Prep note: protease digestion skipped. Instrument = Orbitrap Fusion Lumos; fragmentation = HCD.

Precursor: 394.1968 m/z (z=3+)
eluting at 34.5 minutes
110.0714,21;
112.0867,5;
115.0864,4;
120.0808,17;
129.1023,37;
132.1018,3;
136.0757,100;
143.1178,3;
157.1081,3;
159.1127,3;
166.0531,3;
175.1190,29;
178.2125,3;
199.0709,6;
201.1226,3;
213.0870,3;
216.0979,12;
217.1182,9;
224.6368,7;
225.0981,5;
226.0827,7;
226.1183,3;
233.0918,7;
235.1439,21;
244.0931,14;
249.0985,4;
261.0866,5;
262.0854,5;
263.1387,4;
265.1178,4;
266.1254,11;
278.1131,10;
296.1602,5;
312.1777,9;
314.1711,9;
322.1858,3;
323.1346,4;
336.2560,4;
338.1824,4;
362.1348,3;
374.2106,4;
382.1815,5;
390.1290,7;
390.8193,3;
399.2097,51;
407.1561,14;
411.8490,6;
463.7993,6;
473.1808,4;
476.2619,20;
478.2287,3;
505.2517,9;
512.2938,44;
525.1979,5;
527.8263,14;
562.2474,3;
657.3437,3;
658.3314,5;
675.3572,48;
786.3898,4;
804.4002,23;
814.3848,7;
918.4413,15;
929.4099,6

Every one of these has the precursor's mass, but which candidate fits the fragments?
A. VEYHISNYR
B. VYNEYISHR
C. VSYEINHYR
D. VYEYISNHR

B, sequence VYNEYISHR. Matched b and y ions stand at 2 for A, 9 for B, 2 for C and 4 for D.

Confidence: 0.99
Ions assigned: {"136.0757": "imm. Y", "399.2097": "y3", "675.3572": "y5", "512.2938": "y4", "175.1190": "y1", "804.4002": "y6", "235.1439": "a2", "110.0714": "imm. H", "918.4413": "y7", "244.0931": "internal NE", "407.1561": "internal YNE", "216.0979": "internal NE-CO", "278.1131": "internal YN", "312.1777": "y2", "226.0827": "internal NE-H2O", "382.1815": "y3-NH3", "225.0981": "internal SH", "112.0867": "imm. R-NH3", "658.3314": "y5-NH3", "338.1824": "y5 2+", "786.3898": "y6-H2O", "263.1387": "b2", "157.1081": "y1-H2O", "657.3437": "y5-H2O", "201.1226": "internal IS"}